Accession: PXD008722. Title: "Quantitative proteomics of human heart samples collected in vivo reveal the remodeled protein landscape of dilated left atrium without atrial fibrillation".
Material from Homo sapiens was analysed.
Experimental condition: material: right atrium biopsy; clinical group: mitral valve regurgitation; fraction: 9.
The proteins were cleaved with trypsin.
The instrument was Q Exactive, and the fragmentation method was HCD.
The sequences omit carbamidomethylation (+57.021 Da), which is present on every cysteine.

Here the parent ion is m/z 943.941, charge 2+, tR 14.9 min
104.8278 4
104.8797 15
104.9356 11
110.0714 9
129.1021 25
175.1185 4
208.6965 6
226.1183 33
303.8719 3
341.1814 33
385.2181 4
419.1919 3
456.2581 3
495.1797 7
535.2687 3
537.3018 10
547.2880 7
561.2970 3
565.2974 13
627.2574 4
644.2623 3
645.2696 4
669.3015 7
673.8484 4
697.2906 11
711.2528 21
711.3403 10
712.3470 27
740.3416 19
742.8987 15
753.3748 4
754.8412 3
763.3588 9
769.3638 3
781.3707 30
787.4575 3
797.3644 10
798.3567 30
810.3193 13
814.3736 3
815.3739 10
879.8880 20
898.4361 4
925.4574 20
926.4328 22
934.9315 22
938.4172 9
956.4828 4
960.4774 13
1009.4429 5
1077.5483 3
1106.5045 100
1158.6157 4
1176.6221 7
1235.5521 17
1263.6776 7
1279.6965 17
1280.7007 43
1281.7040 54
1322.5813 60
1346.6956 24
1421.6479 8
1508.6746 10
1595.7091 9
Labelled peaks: 175.1185 y1 | 495.1797 y3 | 537.3018 a5 | 547.2880 b5-H2O | 565.2974 b5 | 711.2528 y5 | 753.3748 a7 | 754.8412 y13++ | 763.3588 b7-H2O | 781.3707 b7 | 798.3567 y14++ | 810.3193 y6 | 879.8880 y15++ | 934.9315 parent-H2O++ | 938.4172 y7 | 1009.4429 y8 | 1077.5483 b10 | 1106.5045 y9 | 1158.6157 b11-H2O | 1176.6221 b11 | 1235.5521 y10 | 1322.5813 y11 | 1421.6479 y12 | 1508.6746 y13 | 1595.7091 y14
Call: KYSSVSEPAKVSECCR
Est. probability: 99%
Mods: only the fixed ones; Matched intensity: 46%; Bond coverage: 13 of 15; Protein match: Phospholipase A-2-activating protein (PLAA, Q9Y263); Location: 774-789; Species: Homo sapiens; Residues whose order the peaks leave open: S12-E13